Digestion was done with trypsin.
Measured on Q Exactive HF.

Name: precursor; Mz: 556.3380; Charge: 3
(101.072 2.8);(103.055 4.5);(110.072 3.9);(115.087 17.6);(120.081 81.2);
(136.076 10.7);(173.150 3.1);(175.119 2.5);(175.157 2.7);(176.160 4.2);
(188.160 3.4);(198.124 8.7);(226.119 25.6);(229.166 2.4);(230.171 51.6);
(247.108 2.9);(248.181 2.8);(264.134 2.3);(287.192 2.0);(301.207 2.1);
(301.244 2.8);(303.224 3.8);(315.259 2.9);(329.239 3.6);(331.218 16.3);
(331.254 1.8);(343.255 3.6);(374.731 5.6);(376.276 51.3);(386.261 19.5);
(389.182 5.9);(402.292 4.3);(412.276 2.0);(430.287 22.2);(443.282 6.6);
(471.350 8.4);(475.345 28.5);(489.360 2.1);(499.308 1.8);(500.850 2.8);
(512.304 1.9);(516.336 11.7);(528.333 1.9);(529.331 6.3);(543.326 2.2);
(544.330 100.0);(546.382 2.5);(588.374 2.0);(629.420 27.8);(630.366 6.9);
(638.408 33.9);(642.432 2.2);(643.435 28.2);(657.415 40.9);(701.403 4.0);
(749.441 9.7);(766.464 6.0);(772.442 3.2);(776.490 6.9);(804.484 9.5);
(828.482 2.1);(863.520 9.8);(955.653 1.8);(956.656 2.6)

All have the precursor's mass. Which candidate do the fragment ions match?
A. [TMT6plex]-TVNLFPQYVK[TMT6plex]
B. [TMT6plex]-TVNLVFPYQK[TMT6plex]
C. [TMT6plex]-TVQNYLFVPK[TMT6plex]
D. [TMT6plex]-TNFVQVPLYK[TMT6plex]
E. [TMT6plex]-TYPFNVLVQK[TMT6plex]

The answer is [TMT6plex]-TVNLFPQYVK[TMT6plex], option A.

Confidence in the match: firm, 99%
Peak assignments:
544.330	b(3)
120.081	immonium F
230.171	intact tag
376.276	y(1)
657.415	b(4)
638.408	y(3)
475.345	y(2)
629.420	a(4)
226.119	internal-PQ
430.287	b(2)
331.218	b(1)
516.336	a(3)
136.076	immonium Y
863.520	y(5)
749.441	y(4)-NH3
804.484	b(5)
198.124	internal-PQ-CO
776.490	a(5)
766.464	y(4)
389.182	internal-PQY
402.292	a(2)
303.224	a(1)
101.072	immonium Q
412.276	b(2)-H2O